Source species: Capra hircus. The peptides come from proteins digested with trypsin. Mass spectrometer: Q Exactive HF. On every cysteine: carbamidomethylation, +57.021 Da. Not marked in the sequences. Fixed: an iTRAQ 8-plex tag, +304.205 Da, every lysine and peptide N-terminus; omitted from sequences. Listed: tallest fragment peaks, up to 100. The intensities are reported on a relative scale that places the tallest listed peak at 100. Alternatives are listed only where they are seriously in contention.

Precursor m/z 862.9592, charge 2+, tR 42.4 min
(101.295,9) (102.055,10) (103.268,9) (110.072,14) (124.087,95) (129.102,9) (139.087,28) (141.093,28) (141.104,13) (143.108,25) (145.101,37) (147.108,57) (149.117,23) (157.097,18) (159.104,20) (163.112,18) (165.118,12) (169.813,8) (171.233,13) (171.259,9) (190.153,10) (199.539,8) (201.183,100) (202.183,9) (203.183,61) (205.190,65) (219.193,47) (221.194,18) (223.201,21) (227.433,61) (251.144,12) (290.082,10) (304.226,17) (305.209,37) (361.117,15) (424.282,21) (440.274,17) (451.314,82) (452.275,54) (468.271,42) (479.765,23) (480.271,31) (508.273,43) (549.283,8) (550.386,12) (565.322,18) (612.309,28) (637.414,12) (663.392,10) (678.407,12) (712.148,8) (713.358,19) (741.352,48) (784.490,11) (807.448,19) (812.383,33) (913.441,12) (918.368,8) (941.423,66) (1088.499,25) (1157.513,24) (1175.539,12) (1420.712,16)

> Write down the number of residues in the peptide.
Number of residues: 9.

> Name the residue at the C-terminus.
That is lysine (K).

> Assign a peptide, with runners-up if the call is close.
FCEAEFSVK (99%)

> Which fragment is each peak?
y1 (451.314); y2 (550.386); y3 (637.414); y4 (784.490); b1 (452.275); b2 (612.309); b3 (741.352); b4 (812.383); b5 (941.423); b6 (1088.499); b7 (1175.539); b7-H2O (1157.513); a1 (424.282); a3 (713.358); a5 (913.441); int(CEA) (361.117); immonium E (102.055); intact tag (305.209)

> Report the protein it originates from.
Extracellular matrix protein 1 (A0A8C2NFP9), residues 260 to 268; the same sequence is also encoded elsewhere (other genes: 1).